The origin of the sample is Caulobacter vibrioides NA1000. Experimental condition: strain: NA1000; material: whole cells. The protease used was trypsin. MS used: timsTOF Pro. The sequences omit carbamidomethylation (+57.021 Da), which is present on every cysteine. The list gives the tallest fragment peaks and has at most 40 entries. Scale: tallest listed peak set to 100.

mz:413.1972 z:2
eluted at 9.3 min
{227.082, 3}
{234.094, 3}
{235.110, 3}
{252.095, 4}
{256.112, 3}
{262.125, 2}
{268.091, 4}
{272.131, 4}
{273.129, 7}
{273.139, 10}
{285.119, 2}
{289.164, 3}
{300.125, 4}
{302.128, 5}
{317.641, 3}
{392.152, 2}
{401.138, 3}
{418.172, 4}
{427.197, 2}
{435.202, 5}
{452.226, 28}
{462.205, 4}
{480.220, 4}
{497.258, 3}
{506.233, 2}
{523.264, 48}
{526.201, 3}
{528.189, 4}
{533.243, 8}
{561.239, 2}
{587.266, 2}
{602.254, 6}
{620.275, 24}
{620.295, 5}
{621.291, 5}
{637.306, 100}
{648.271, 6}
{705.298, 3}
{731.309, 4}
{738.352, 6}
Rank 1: STNAYNR (confidence 99%)
Modified residues: none
Precursor mass error: +2.6 ppm
Bond coverage: 5 of 6
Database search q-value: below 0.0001
Organism: Caulobacter vibrioides
Precursor neutral mass: 824.380 Da
Order taken from the database: N6-R7
Fragment ions: 235.11 (internal AY), 272.13 (y2-NH3), 285.12 (b3-H2O), 289.16 (y2), 435.20 (y3-NH3), 452.23 (y3), 506.23 (y4-NH3), 523.26 (y4), 620.28 (y5-NH3), 637.31 (y5), 738.35 (y6)